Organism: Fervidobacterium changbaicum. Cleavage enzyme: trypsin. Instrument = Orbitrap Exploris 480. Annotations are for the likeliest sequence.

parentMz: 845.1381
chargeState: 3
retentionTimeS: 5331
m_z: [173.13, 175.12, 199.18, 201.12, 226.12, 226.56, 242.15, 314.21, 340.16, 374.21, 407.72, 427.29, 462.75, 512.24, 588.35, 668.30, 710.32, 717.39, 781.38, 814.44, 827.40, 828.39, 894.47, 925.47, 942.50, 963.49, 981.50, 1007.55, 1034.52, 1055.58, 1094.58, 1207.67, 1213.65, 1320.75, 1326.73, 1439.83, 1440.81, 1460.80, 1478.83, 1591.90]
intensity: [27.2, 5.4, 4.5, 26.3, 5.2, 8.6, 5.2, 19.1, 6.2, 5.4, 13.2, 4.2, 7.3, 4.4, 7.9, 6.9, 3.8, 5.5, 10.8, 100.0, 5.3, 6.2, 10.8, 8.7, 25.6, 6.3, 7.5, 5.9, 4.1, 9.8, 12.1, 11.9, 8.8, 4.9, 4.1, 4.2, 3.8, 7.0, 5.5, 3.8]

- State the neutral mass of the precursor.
  2532.392 Da, which is the difference m/z − 1.00728 multiplied by 3.

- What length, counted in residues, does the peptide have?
  The peptide is 23 residues long.

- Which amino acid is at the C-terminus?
  R (arginine).

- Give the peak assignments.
  - 175.12: y1 +R
- 374.21: y3 +AQ
- 588.35: y5 +TI
- 717.39: y6 +E
- 814.44: y7 +P
- 407.72: y7(2+)
- 942.50: y8 +Q
- 1055.58: y9 +I
- 1213.65: y11 +SA
- 1326.73: y12 +L
- 1439.83: y13 +I
- 201.12: b2 +SI
- 314.21: b3 +L
- 427.29: b4 +I
- 981.50: b9
- 1094.58: b10 +I
- 1207.67: b11 +I
- 1320.75: b12 +L
- 1478.83: b14 +SA
- 1591.90: b15 +I
- 925.47: y8-NH3
- 462.75: y8-H2O(2+)
- 963.49: b9-H2O
- 1460.80: b14-H2O
- 173.13: a2
- 226.12: QP internal
- 242.15: IQ internal

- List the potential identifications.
  SILITDSNHIILSAIQPETIAQR (99%)

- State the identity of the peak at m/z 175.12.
  The peak at m/z 175.12 is assigned to y1, which represents the last residue (R), charge 1+.

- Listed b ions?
  b2, b3, b4, b9, b10, b11, b12, b14 and b15.

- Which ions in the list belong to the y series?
  y1, y3, y5, y6, y7, y8, y9, y11, y12 and y13.

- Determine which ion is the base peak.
  The signal at m/z 814.44 is annotated y7: the last 7 residues (PETIAQR), charge 1+.